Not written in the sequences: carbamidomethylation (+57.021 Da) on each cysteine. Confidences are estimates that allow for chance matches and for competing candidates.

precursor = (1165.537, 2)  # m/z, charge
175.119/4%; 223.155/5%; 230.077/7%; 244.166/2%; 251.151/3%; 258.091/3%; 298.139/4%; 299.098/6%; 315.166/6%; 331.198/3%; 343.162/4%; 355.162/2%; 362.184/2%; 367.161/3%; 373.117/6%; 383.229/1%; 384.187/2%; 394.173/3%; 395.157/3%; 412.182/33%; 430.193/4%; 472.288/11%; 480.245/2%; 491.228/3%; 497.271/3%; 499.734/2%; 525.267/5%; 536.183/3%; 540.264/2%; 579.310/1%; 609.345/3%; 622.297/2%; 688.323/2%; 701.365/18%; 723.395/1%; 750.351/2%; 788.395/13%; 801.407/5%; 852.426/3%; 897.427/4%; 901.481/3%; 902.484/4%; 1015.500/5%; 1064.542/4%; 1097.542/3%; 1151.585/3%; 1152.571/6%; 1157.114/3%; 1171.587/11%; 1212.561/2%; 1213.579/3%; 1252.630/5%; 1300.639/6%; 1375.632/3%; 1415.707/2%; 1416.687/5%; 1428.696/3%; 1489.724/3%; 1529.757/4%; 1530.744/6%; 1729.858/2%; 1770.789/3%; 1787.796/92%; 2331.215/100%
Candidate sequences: {"DGGISIPCDYTSYLSPLCSPK": "secure"}
Chemical formula: C101H156N24O35S2
Theoretical neutral mass: 2329.0606 Da
Matched intensity: 47%
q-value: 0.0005
Protein's organism: Nematostella vectensis
Neutral mass: 2329.059 Da
Explained peaks: 244.166 is y2+; 331.198 is y3+; 491.228 is y4+; 701.365 is y6+; 788.395 is y7+; 901.481 is y8+; 1064.542 is y9+; 1151.585 is y10+; 1252.630 is y11+; 1787.796 is y15+; 230.077 is b3+; 343.162 is b4+; 430.193 is b5+; 1770.789 is y15-NH3+; 412.182 is b5-H2O+; 525.267 is b6-H2O+; 315.166 is a4+; 258.091 is internal PC; 373.117 is internal PCD; 536.183 is internal PCDY

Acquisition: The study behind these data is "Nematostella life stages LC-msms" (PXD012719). Organism(s): Nematostella vectensis. Digest: trypsin. Analysis was carried out on Q Exactive. Where isotope peaks gave a fragment's charge, it was converted to its singly charged m/z.